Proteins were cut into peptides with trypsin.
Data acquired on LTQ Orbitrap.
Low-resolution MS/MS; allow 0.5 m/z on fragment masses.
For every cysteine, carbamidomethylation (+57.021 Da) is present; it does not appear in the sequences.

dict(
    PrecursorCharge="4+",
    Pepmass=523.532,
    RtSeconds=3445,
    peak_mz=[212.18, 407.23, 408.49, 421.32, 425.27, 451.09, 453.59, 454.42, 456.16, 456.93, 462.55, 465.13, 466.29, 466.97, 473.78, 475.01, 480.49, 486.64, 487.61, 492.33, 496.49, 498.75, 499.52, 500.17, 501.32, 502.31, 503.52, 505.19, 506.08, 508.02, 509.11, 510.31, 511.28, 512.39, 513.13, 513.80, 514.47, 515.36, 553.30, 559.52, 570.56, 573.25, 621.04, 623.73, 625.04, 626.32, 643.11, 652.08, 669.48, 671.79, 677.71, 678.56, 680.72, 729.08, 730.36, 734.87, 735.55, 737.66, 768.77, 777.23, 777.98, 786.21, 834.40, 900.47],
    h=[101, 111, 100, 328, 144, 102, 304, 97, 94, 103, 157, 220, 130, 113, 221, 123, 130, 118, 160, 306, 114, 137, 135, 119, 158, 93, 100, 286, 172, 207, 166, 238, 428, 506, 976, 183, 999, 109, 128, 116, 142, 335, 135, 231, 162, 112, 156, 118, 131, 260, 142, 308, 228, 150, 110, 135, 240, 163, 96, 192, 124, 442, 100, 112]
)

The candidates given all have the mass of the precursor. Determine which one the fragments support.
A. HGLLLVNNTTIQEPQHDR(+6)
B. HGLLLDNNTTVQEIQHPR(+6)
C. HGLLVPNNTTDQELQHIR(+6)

Option C. Count the b and y ions that match: 4 for A, 3 for B and 12 for C.

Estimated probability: 99%
Assigned peaks:
y4	559.52
y9 2+	573.25
y10 2+	623.73
y13 2+	786.21
b4	421.32
b9 2+	473.78
y12 3+ or a5	492.33